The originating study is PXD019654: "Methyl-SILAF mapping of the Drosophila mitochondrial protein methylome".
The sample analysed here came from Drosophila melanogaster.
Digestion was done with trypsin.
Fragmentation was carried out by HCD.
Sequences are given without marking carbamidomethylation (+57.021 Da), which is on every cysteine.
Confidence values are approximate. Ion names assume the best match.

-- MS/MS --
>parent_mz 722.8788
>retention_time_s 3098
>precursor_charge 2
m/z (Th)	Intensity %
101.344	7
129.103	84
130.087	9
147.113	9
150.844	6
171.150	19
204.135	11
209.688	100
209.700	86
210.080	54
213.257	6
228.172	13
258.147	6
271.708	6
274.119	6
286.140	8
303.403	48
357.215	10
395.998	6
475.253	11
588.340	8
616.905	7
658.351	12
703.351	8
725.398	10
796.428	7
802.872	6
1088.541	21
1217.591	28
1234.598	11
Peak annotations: 129.10 y1-H2O, 1217.59 y10, 1088.54 y9, 228.17 b2, 475.25 y4, 357.22 b3, 725.40 y6, 147.11 y1, 130.09 y1-NH3, 588.34 y5, 796.43 y7
Top hit: VKEYEAHIEQAK - 99%
Precursor error: +5.0 ppm; Cleavages seen: 7 of 11; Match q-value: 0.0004; Organism: Drosophila melanogaster